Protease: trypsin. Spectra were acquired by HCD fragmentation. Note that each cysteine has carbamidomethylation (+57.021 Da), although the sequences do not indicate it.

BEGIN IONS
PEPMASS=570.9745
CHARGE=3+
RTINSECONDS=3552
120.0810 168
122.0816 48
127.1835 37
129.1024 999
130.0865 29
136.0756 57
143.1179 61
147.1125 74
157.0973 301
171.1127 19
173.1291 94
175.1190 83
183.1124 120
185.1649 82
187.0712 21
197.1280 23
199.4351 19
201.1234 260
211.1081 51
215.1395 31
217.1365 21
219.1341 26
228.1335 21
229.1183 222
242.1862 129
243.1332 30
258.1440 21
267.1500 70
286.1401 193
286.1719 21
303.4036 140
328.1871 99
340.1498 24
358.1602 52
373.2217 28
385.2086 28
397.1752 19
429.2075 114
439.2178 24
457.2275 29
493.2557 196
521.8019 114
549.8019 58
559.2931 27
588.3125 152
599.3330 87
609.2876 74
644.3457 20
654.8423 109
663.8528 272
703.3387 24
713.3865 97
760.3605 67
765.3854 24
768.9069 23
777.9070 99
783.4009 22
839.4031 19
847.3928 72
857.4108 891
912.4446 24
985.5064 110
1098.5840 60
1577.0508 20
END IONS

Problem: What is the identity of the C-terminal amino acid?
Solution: R (arginine).

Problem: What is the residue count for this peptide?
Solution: 17 residues in total.

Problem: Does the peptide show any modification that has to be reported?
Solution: The answer is no.

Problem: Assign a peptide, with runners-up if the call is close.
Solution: GVEVEVIKPGDGGTPTR
Estimated confidence: very strong, 99%
Competing matches: none in contention

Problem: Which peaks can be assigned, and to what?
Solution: 175.1190 y1; 373.2217 y3; 588.3125 y6; 703.3387 y7; 760.3605 y8; 857.4108 y9; 429.2075 y9^2+; 985.5064 y10; 493.2557 y10^2+; 1098.5840 y11; 549.8019 y11^2+; 599.3330 y12^2+; 663.8528 y13^2+; 713.3865 y14^2+; 777.9070 y15^2+; 157.0973 b2; 286.1401 b3; 385.2086 b4; 768.9069 b16^2+; 839.4031 y9-18; 654.8423 y13-18^2+; 129.1024 a2; 258.1440 a3; 201.1234 int(VE-28); 211.1081 int(VE-18); 229.1183 int(VE); 242.1862 int(IK); 328.1871 int(VEV); 340.1498 int(EVE-18); 358.1602 int(EVE); 457.2275 int(VEVE)

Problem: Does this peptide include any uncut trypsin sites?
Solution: None were missed.

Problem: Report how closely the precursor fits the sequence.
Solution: Calculated m/z: 570.9722; error: +4.0 ppm.

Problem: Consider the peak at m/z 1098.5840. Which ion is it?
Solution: Ion: y11. m/z: 1098.5840. Corresponds to the last 11 residues (IKPGDGGTPTR), charge 1+.

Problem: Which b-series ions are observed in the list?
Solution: b2, b3, b4 and b16.